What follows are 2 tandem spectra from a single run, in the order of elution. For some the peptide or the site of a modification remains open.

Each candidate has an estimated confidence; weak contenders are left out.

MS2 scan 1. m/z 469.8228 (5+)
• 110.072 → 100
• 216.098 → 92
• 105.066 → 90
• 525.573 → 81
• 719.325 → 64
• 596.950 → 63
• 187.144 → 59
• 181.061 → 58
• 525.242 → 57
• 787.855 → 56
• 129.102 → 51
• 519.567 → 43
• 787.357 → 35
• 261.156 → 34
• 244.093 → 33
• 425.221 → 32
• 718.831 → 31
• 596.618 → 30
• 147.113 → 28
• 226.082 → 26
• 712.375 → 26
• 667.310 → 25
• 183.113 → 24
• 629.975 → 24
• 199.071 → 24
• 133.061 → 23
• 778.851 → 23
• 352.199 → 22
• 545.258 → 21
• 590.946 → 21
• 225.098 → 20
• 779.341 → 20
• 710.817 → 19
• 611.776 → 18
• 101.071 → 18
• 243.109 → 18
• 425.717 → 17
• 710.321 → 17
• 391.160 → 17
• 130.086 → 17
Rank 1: SQNQVTIHSQDQ[+0.9840]EHGHKENK [favoured, 75%] / SQN[+0.9840]QVTIHSQDQEHGHKENK [outside chance, 5%] / SQNQVTIHSQ[+0.9840]DQEHGHKENK [outside chance, 5%] / SQNQ[+0.9840]VTIHSQDQEHGHKENK [outside chance, 5%]
Assignments (best match): Q immonium 101.071; H immonium 110.072; y1-H2O 129.102; y1-NH3 130.086; y1 147.113; b2-NH3 199.071; b2 216.098; int(HS) 225.098; int(QN) 243.109; int(QD) 244.093; y2 261.156; int(TIH) 352.199; y7++ 425.221; y13+++ 525.573; y9-H2O++ 545.258; y15+++ 596.950; y10++ 611.776; y16+++ 629.975; y12-H2O++ 710.321; y12-NH3++ 710.817; y6 712.375; y12++ 719.325; y13-H2O++ 778.851; y13-NH3++ 779.341; y13++ 787.855

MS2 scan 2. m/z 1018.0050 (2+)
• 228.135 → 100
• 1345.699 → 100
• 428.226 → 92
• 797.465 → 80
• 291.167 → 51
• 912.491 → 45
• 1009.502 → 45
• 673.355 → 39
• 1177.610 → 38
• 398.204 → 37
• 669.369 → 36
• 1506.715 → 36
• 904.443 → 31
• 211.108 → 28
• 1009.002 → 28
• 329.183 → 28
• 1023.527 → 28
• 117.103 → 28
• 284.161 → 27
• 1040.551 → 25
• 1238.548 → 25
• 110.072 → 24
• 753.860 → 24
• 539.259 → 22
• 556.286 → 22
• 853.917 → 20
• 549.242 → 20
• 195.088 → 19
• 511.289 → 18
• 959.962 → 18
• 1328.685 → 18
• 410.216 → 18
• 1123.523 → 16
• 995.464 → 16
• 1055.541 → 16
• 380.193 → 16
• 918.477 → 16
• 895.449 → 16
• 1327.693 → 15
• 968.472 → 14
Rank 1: unidentified

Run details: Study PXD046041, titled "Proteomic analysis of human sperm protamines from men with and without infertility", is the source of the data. Taxonomy: Homo sapiens. The study assesses protamine isoforms and post-translational modifications in human sperm to find how they differ in infertile men with reduced sperm motility or low sperm count. Sperm from fertile normozoospermic men, infertile asthenozoospermic men and infertile oligoasthenoteratozoospermic men were analysed by top-down and bottom-up LC-MS. These bottom-up runs digest gel-isolated protamine bands with trypsin, chymotrypsin or elastase. Hypotonic sperm lysis, reduction/alkylation, HCl acid extraction and TCA precipitation of protamines; SDS-PAGE protamine 1/2 bands digested with trypsin, chymotrypsin or elastase; nanoLC C18 30 min gradient, Orbitrap Fusion Lumos data-dependent MS/MS. Experimental condition: material: sperm; extract: acid-extracted protamines, gel bands of protamine 1 and 2. Peptides were generated by digestion with trypsin. For these measurements the instrument was Orbitrap Fusion Lumos.